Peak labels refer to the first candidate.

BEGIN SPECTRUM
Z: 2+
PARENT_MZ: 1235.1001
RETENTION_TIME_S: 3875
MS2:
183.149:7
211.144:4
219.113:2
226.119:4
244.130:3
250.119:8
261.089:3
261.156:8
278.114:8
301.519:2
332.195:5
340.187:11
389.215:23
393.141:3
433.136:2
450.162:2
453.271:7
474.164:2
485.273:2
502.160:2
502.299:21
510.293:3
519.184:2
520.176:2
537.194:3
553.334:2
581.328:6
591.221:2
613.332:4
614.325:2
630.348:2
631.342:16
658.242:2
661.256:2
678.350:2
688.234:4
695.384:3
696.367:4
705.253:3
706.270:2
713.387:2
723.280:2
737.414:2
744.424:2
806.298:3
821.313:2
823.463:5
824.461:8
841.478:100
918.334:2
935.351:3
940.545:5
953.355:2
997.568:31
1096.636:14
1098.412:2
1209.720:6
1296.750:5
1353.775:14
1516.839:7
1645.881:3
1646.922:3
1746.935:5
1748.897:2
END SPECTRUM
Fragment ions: {"261.16": "y2", "332.20": "y3", "389.22": "y4", "502.30": "y5", "631.34": "y6", "744.42": "y7", "841.48": "y8", "940.55": "y9", "997.57": "y10", "1096.64": "y11", "1209.72": "y12", "1296.75": "y13", "1353.78": "y14", "1516.84": "y15", "1645.88": "y16", "1746.94": "y17", "278.11": "b2", "393.14": "b3", "450.16": "b4", "537.19": "b5", "723.28": "b6", "244.13": "y2-NH3", "485.27": "y5-NH3", "613.33": "y6-H2O", "823.46": "y8-H2O", "261.09": "b2-NH3", "433.14": "b4-NH3", "519.18": "b5-H2O", "935.35": "b8-H2O", "1098.41": "b9-H2O", "250.12": "a2", "183.15": "internal PI-CO", "211.14": "internal PI", "340.19": "internal PIE", "453.27": "internal PIEL", "510.29": "internal PIELG", "581.33": "internal PIELGA"}
Top hit: NYDGSWTEYGSLVGVPIELGANK
P(correct): 99%
Elemental formula: C111H165N27O37
Calculated mass: 2468.1860 Da
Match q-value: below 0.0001
Protein match: Sulfurtransferase (OGH68_16885, A0ABY6I7M7)
Location: 257-279
Taxon: Streptomyces peucetius
Neutral mass: 2468.186 Da

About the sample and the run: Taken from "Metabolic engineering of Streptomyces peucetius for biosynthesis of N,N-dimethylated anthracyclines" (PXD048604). Origin (species): Streptomyces peucetius subsp. caesius. Proteolysis was carried out with trypsin. Which instrument and fragmentation? Q Exactive HF and HCD.